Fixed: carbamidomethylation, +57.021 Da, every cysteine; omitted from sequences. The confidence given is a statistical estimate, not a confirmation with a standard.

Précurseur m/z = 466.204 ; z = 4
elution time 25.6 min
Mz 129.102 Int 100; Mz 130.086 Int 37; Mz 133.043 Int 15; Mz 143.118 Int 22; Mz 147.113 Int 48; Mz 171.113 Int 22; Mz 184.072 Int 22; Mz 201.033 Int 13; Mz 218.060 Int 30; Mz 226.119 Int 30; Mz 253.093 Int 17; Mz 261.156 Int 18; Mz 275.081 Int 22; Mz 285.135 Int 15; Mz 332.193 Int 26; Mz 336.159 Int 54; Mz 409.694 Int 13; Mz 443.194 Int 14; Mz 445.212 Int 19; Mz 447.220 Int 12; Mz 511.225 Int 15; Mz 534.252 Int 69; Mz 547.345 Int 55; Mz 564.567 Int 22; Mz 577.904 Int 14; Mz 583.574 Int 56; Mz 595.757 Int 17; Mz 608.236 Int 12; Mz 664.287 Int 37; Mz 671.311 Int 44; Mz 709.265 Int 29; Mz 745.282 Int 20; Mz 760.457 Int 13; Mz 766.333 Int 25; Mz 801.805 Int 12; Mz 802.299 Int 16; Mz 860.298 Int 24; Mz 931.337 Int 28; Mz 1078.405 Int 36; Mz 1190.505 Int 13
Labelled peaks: y1 (147.113); y2 (261.156); y3 (332.193); y4 (447.220); y5 (534.252); y6 (671.311); y6(2+) (336.159); y7(2+) (409.694); y8(2+) (445.212); y11 (1190.505); y11(2+) (595.757); y12(2+) (664.287); y12(3+) (443.194); y14(2+) (766.333); y14(3+) (511.225); y15(3+) (564.567); y16(3+) (583.574); b2 (171.113); y1-18 (129.102); y1-17 (130.086); a2 (143.118); int GC (218.060); int HD (253.093); int GCG (275.081); int FH (285.135); C(cam) immonium (133.043)
Suggested sequence: LGCGFHDADAFHSDANK - 0.99
Mods: only the fixed ones
Calculated mass: 1860.7849 Da
Explained intensity: 71%
Backbone bonds with an ion: 13 of 16
Neutral mass: 1860.787 Da

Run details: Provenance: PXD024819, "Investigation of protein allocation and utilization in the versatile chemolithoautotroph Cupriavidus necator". The specimen is from Cupriavidus necator H16. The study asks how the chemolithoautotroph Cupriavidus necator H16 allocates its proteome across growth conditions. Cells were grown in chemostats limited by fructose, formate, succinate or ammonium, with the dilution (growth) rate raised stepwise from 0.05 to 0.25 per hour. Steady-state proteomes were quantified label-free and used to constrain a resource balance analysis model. The sample: strain: H16 (DSM 428); genome: GCA_000009285.2; material: whole cells; setting: chemostat steady state; medium: minimal medium, ammonium limitation (fructose carbon source); dilution rate: 0.20 per hour. The peptides come from proteins digested with trypsin. Spectra were recorded on Q Exactive HF using HCD fragmentation.